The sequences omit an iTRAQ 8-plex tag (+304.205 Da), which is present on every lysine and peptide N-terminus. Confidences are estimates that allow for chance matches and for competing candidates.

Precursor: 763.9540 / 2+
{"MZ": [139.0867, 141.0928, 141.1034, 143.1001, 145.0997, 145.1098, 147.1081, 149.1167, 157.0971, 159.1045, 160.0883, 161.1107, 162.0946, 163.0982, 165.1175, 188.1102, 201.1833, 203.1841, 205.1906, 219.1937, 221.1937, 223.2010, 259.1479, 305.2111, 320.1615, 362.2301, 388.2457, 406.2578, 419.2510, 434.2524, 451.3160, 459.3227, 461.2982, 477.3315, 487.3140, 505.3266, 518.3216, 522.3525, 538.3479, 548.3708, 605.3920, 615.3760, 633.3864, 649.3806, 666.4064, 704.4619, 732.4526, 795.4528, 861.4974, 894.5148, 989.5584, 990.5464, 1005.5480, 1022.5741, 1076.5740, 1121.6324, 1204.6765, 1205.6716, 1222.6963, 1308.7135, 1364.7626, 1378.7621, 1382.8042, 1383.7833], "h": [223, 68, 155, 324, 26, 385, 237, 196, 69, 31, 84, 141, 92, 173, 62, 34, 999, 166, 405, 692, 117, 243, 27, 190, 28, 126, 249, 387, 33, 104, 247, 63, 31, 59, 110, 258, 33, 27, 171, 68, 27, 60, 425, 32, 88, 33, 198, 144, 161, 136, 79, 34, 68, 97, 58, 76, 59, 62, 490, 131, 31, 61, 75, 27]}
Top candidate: TVQVEQSK, 0.99
Modified residues: only the fixed ones; Precursor mass error: +0.6 ppm; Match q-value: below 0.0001; Observed mass: 1525.893 Da; Order not fixed by the main ion series: none
Explained peaks: 633.3864 is b3 | 406.2578 is b1 | 505.3266 is b2 | 451.3160 is y1 | 732.4526 is b4 | 305.2111 is cleaved tag | 538.3479 is y2 | 861.4974 is b5 | 795.4528 is y4 | 894.5148 is y5 | 487.3140 is b2-H2O | 1022.5741 is y6 | 666.4064 is y3 | 989.5584 is b6 | 1121.6324 is y7 | 1005.5480 is y6-NH3 | 615.3760 is b3-H2O | 477.3315 is a2 | 1076.5740 is b7 | 704.4619 is a4 | 649.3806 is y3-NH3 | 605.3920 is a3

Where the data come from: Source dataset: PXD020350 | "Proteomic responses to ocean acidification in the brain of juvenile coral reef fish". Source organism: Acanthochromis polyacanthus. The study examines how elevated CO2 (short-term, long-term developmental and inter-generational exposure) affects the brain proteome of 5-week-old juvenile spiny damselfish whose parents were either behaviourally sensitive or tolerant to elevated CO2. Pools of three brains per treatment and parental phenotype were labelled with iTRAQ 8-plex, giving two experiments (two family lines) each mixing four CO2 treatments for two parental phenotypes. Recorded for this sample: material: whole brain; time: juvenile, 5 weeks old; extract: protein, tryptic peptides, SCX fractionated; mixed channels: control and elevated CO2 (short-term, long-term, inter-generational) for sensitive and tolerant parental phenotypes. The protein sample was treated with trypsin for digestion. The instrument used was Q Exactive HF.